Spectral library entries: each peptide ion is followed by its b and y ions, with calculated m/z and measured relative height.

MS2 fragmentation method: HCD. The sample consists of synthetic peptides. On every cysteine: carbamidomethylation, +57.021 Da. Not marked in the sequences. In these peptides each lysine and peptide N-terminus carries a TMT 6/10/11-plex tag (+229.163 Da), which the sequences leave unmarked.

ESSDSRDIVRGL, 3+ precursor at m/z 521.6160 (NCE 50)
"132.102","42" [y1]; "189.123","21" [y2]; "345.224","31" [y3]; "359.213","82" [b1]; "444.293","82" [y4]; "446.245","53" [b2]; "458.272","37" [y8^2]; "503.736","65" [b7^2]
"533.277","33" [b3]; "557.377","50" [y5]; "609.812","3" [b9^2]; "648.304","100" [b4]; "672.404","37" [y6]; "735.336","9" [b5]

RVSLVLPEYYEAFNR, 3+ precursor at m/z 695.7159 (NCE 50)
"175.119","85" [y1]; "193.639","33" [b1^2]; "243.174","10" [b2^2]; "286.690","100" [b3^2]; "289.162","18" [y2]; "343.232","36" [b4^2]; "386.271","62" [b1]; "392.766","31" [b5^2]
"436.230","15" [y3]; "449.308","13" [b6^2]; "485.340","10" [b2]; "497.834","5" [b7^2]; "507.267","59" [y4]; "562.355","10" [b8^2]; "572.372","64" [b3]; "636.310","26" [y5]
"685.456","100" [b4]; "784.524","46" [b5]; "799.373","26" [y6]; "897.608","15" [b6]; "962.437","23" [y7]; "1091.479","8" [y8]; "1123.704","10" [b8]; "1188.532","10" [y9]

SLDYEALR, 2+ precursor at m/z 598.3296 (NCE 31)
"175.119","53" [y1]; "288.203","2" [y2]; "317.202","12" [b1]; "359.240","41" [y3]; "430.286","8" [b2]; "488.283","4" [y4]; "545.313","100" [b3]; "651.346","94" [y5]
"708.377","19" [b4]; "766.373","6" [y6]; "837.419","59" [b5]; "879.457","13" [y7]; "908.456","67" [b6]; "1021.540","33" [b7]

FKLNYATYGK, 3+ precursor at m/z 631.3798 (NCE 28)
"367.752","11" [b2^2]; "376.276","11" [y1]; "377.239","6" [b1]; "424.294","16" [b3^2]; "433.297","49" [y2]; "481.315","45" [b4^2]; "562.847","57" [b5^2]; "596.361","53" [y3]
"598.366","100" [b6^2]; "648.889","55" [b7^2]; "697.408","59" [y4]; "730.421","15" [b8^2]; "758.450","4" [y9^2]; "768.445","27" [y5]; "931.509","8" [y6]

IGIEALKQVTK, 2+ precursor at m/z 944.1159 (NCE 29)
"343.254","100" [b1]; "376.276","96" [y1]; "400.276","14" [b2]; "477.323","85" [y2]; "513.360","58" [b3]; "531.358","15" [y5^2]; "576.392","42" [y3]; "587.900","13" [y6^2]
"623.418","64" [y7^2]; "642.402","75" [b4]; "656.424","11" [b8^2]; "687.940","14" [y8^2]; "704.450","51" [y4]; "713.440","26" [b5]; "756.482","36" [b10^2]; "772.992","63" [y10^2]
"826.524","40" [b6]; "1061.708","33" [y5]; "1183.781","23" [b7]; "1245.829","30" [y7]; "1374.872","18" [y8]; "1410.908","22" [b9]; "1544.978","21" [y10]

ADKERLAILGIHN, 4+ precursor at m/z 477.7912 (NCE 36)
"133.061","17" [y1]; "270.120","19" [y2]; "301.207","1" [b1]; "353.550","5" [b5^3]; "387.250","3" [b3^2]; "391.245","1" [b6^3]; "414.924","5" [b7^3]; "416.234","7" [b2]
"440.225","2" [y4]; "451.771","4" [b4^2]; "452.619","6" [b8^3]; "490.313","9" [b9^3]; "498.310","2" [y11^3]; "509.320","100" [b10^3]; "529.822","2" [b5^2]; "547.015","41" [b11^3]
"553.309","2" [y5]; "586.364","1" [b6^2]; "621.882","7" [b7^2]; "666.393","1" [y6]; "678.424","8" [b8^2]; "734.966","9" [b9^2]; "763.477","100" [b10^2]; "820.019","5" [b11^2]

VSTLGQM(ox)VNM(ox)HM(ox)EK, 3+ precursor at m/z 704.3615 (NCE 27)
"329.239","51" [b1]; "376.276","82" [y1]; "395.210","87" [y4^2]; "416.271","18" [b2]; "468.728","41" [y5^2]; "505.318","92" [y2]; "517.318","21" [b3]; "525.749","49" [y6^2]
"575.283","31" [y7^2]; "648.801","13" [y8^2]; "652.354","100" [y3]; "687.424","15" [b5]; "730.365","44" [b11^2]; "789.413","49" [y4]; "815.482","41" [b6]; "962.518","23" [b7]
"1061.586","18" [b8]

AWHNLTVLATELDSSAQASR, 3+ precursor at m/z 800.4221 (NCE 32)
"175.119","20" [y1]; "301.207","4" [b1]; "312.676","24" [b3^2]; "333.188","11" [y3]; "369.698","100" [b4^2]; "426.240","80" [b5^2]; "461.247","9" [y4]; "476.764","93" [b6^2]
"487.287","7" [b2]; "526.298","78" [b7^2]; "532.284","15" [y5]; "582.840","65" [b8^2]; "618.359","37" [b9^2]; "619.316","11" [y6]; "624.346","20" [b3]; "668.882","7" [b10^2]
"706.348","46" [y7]; "733.404","9" [b11^2]; "738.388","15" [b4]; "821.375","67" [y8]; "851.473","13" [b5]; "934.459","57" [y9]; "952.520","9" [b6]; "1051.589","11" [b7]
"1063.501","24" [y10]; "1164.549","43" [y11]; "1235.586","35" [y12]; "1348.670","17" [y13]

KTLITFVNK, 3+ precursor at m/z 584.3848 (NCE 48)
"294.218","27" [b1^2]; "344.742","86" [b2^2]; "376.276","41" [y1]; "401.284","100" [b3^2]; "457.826","41" [b4^2]; "490.319","61" [y2]; "508.349","34" [b5^2]; "581.884","6" [b6^2]
"587.428","23" [b1]; "589.387","28" [y3]; "688.476","18" [b2]; "736.456","13" [y4]; "801.560","17" [b3]; "837.503","13" [y5]; "914.644","9" [b4]; "950.587","4" [y6]
"1015.692","6" [b5]

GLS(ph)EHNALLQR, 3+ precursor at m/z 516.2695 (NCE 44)
"175.119","100" [y1]; "287.192","51" [b1]; "303.178","27" [y2]; "400.276","42" [b2]; "416.262","47" [y3]; "426.246","8" [y7^2]; "474.213","5" [b6^2]; "509.731","2" [b7^2]
"529.346","48" [y4]; "600.383","66" [y5]; "714.426","66" [y6]; "851.485","6" [y7]